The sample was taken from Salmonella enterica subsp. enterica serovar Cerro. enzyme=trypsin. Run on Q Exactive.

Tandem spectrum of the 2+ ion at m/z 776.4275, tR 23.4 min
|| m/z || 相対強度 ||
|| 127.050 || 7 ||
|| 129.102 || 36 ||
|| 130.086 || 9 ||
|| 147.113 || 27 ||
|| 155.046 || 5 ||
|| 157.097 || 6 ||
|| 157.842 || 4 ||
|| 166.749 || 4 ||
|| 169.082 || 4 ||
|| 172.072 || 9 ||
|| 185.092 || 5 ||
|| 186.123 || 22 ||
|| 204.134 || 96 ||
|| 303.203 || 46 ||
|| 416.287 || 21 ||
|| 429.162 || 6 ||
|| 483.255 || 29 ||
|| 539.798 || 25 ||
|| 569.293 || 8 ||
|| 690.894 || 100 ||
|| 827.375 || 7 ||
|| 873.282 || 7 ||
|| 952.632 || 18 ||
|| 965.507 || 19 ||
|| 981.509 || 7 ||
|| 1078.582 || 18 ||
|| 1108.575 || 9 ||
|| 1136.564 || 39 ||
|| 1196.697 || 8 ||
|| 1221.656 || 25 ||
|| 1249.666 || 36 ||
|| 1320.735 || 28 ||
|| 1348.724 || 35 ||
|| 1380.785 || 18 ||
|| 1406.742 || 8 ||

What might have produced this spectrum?
1. GNPSEDARPIVLVGK (99%)

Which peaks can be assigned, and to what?
129.10 -> y1-H2O+, 130.09 -> y1-NH3+, 147.11 -> y1+, 155.05 -> b2-NH3+, 157.10 -> internal VG, 172.07 -> b2+, 185.09 -> internal PS, 186.12 -> y2-H2O+, 204.13 -> y2+, 303.20 -> y3+, 416.29 -> y4+, 429.16 -> internal PSED, 690.89 -> y13++, 952.63 -> y9+, 1108.58 -> a11+, 1136.56 -> b11+, 1196.70 -> y11+, 1320.74 -> a13+, 1348.72 -> b13+, 1380.79 -> y13+